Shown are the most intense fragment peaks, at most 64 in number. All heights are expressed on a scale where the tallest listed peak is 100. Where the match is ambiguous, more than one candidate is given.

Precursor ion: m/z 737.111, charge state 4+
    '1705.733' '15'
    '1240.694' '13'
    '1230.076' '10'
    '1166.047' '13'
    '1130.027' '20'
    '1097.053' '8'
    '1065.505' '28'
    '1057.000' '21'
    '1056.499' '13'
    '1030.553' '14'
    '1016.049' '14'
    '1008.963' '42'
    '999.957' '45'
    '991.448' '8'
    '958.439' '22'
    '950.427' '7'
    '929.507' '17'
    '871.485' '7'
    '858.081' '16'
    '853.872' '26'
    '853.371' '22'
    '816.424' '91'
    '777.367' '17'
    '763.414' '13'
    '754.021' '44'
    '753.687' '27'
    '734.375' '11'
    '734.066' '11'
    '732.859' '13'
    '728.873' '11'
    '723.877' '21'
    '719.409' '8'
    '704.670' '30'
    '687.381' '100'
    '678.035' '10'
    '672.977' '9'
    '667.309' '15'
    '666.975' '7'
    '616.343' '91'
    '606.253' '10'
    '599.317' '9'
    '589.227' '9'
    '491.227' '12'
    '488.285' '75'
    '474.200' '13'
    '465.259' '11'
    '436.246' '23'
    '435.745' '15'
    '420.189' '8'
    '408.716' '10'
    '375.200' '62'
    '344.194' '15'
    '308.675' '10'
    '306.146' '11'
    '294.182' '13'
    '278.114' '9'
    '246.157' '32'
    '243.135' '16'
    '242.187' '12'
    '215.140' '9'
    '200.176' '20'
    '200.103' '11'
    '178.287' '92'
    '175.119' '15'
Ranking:
* AAYNADFDGDQMAVHVPLTLEAQLEAR 99%
Modified residues: none | Monoisotopic mass: 2944.4025 Da | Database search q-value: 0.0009 | Cleavage: one end was not made by the enzyme | Order taken from the database: A1-Y3, D8-V16, P17-L18
Assigned peaks:
    '1705.733' '15' "b_16"
    '1240.694' '13' "y_11"
    '1230.076' '10' "?"
    '1166.047' '13' "?"
    '1130.027' '20' "b_21++"
    '1097.053' '8' "y_20++"
    '1065.505' '28' "b_20++"
    '1057.000' '21' "b_20-NH3++"
    '1056.499' '13' "b_20-H2O++"
    '1030.553' '14' "y_9"
    '1016.049' '14' "?"
    '1008.963' '42' "b_19++"
    '999.957' '45' "b_19-H2O++"
    '991.448' '8' "?"
    '958.439' '22' "b_18++"
    '950.427' '7' "?"
    '929.507' '17' "y_8"
    '871.485' '7' "?"
    '858.081' '16' "?"
    '853.872' '26' "b_16++ isotope"
    '853.371' '22' "b_16++"
    '816.424' '91' "y_7"
    '777.367' '17' "?"
    '763.414' '13' "?"
    '754.021' '44' "?"
    '753.687' '27' "?"
    '734.375' '11' "?"
    '734.066' '11' "?"
    '732.859' '13' "prec-NH3++++"
    '728.873' '11' "?"
    '723.877' '21' "?"
    '719.409' '8' "?"
    '704.670' '30' "?"
    '687.381' '100' "y_6"
    '678.035' '10' "?"
    '672.977' '9' "?"
    '667.309' '15' "?"
    '666.975' '7' "?"
    '616.343' '91' "y_5"
    '606.253' '10' "b_6"
    '599.317' '9' "y_5-NH3"
    '589.227' '9' "b_6-NH3"
    '491.227' '12' "b_5"
    '488.285' '75' "y_4"
    '474.200' '13' "b_5-NH3"
    '465.259' '11' "y_8++"
    '436.246' '23' "?"
    '435.745' '15' "?"
    '420.189' '8' "b_4"
    '408.716' '10' "y_7++"
    '375.200' '62' "y_3"
    '344.194' '15' "y_6++"
    '308.675' '10' "y_5++"
    '306.146' '11' "b_3"
    '294.182' '13' "?"
    '278.114' '9' "YN internal"
    '246.157' '32' "y_2"
    '243.135' '16' "LE internal"
    '242.187' '12' "?"
    '215.140' '9' "LT internal"
    '200.176' '20' "?"
    '200.103' '11' "AQ internal"
    '178.287' '92' "?"
    '175.119' '15' "y_1"

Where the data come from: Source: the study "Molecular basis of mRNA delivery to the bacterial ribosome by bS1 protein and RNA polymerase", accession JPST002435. This sample is of Escherichia coli origin. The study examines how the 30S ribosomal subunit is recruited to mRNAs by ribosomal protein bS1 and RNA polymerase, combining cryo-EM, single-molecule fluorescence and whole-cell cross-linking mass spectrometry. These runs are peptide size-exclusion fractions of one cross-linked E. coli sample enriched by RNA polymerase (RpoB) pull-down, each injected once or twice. Experimental condition: fraction: peptide SEC fraction 6. Digestion: trypsin. Acquisition: HCD on Orbitrap Fusion Lumos.